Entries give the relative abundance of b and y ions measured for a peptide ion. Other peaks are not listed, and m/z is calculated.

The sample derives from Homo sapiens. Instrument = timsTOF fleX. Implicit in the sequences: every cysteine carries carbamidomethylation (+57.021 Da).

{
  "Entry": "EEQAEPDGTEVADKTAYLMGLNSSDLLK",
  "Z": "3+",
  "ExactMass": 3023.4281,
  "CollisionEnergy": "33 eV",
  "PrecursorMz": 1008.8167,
  "mass_to_charge": [373.281,387.151,488.308,575.340,587.231,662.372,776.415,799.310,836.371,889.499,946.520,974.445,1039.965,1185.491,1219.610,1284.131,1439.669],
  "intensity": [64,53,46,53,100,30,16,63,62,86,19,63,73,41,54,49,38],
  "label": ["y3","b3","y4","y5","b5","y6","y7","b7","b16 2+","y8","y9","b18 2+","b19 2+","b11","y23 2+","y24 2+","b27 2+"]
}

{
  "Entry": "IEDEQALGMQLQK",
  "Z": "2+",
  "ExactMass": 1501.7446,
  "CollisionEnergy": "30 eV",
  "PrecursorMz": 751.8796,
  "mass_to_charge": [275.171,358.161,388.255,487.203,516.314,615.262,647.354,686.299,704.376,799.383,817.460,856.405,888.497,987.445,1016.556,1115.504,1228.588,1260.625,1356.646],
  "intensity": [29,38,37,49,64,61,14,26,100,19,40,38,6,37,32,35,36,33,11],
  "label": ["y2","b3","y3","b4","y4","b5","y5","b6","y6","b7","y7","b8","y8","b9","y9","b10","b11","y11","b12"]
}

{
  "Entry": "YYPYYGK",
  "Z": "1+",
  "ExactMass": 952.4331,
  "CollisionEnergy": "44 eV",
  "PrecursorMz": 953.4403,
  "mass_to_charge": [367.198,424.187,530.261,587.250,627.314,750.313,790.377,807.335],
  "intensity": [40,60,27,42,100,45,38,21],
  "label": ["y3","b3","y4","b4","y5","b5","y6","b6"]
}

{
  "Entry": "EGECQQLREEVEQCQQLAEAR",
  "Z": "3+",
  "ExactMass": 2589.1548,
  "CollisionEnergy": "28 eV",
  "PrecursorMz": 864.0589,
  "mass_to_charge": [446.236,488.237,552.267,559.320,565.748,616.788,679.804,687.378,744.325,808.354,975.468,1016.428,1108.489,1173.010,1208.529,1232.569],
  "intensity": [82,62,79,24,76,79,88,36,96,65,35,74,64,100,58,21],
  "label": ["y4","y8 2+","y9 2+","y5","b9 2+","y10 2+","b11 2+","y6","b12 2+","b13 2+","y8","b16 2+","b18 2+","b19 2+","b20 2+","y10"]
}

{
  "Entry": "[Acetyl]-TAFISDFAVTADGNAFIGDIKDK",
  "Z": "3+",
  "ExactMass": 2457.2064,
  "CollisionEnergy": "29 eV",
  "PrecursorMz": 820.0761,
  "mass_to_charge": [562.287,675.367,948.971,992.487],
  "intensity": [100,29,54,54],
  "label": ["b5","y6","y18 2+","y19 2+"]
}

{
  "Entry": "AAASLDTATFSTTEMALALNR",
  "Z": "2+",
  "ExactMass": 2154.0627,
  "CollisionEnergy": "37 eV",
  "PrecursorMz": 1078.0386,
  "mass_to_charge": [402.246,414.235,473.283,586.367,657.404,701.346,788.445,802.394,949.463,1119.583,1206.615,1353.683,1498.673,1569.710,1682.794],
  "intensity": [49,83,100,78,86,68,61,96,76,28,67,10,41,60,10],
  "label": ["y3","b5","y4","y5","y6","b8","y7","b9","b10","y10","y11","y12","b15","b16","b17"]
}

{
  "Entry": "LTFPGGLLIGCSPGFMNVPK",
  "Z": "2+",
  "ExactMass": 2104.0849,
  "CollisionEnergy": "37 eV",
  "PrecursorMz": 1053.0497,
  "mass_to_charge": [457.277,573.303,588.317,799.471,889.460,912.555,976.492,1136.523,1193.544,1216.639,1306.628],
  "intensity": [77,100,44,30,38,44,21,44,21,20,28],
  "label": ["y4","b6","y5","b8","y8","b9","y9","y10","y11","b12","y12"]
}

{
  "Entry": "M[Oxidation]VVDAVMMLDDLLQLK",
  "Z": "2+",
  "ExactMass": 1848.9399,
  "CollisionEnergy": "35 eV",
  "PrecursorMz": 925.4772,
  "mass_to_charge": [260.197,346.180,532.244,631.312,762.352,844.477,893.393,957.562,1006.477,1088.602,1219.642,1318.711,1349.615,1389.748,1504.775],
  "intensity": [95,81,93,77,100,96,85,96,69,74,57,57,57,50,41],
  "label": ["y2","b3","b5","b6","b7","y7","b8","y8","b9","y9","y10","y11","b12","y12","y13"]
}

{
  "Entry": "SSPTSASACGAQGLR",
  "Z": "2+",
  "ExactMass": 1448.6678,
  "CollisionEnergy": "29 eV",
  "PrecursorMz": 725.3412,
  "mass_to_charge": [373.172,618.273,832.409,919.441,1077.511,1275.611],
  "intensity": [100,74,88,84,56,15],
  "label": ["b4","b7","y8","y9","y11","y13"]
}

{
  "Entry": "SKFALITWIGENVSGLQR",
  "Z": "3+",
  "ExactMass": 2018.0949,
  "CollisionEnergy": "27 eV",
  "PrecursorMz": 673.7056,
  "mass_to_charge": [303.178,434.240,530.813,560.315,659.383,660.408,761.456,773.426,902.469,902.491,947.535,959.490,1072.575,1117.641,1258.654],
  "intensity": [61,60,100,99,73,81,32,45,64,23,67,58,52,68,57],
  "label": ["y2","b4","b9 2+","y5","y6","b6","b7","y7","y8","y16 2+","b8","y9","y10","b10","y11"]
}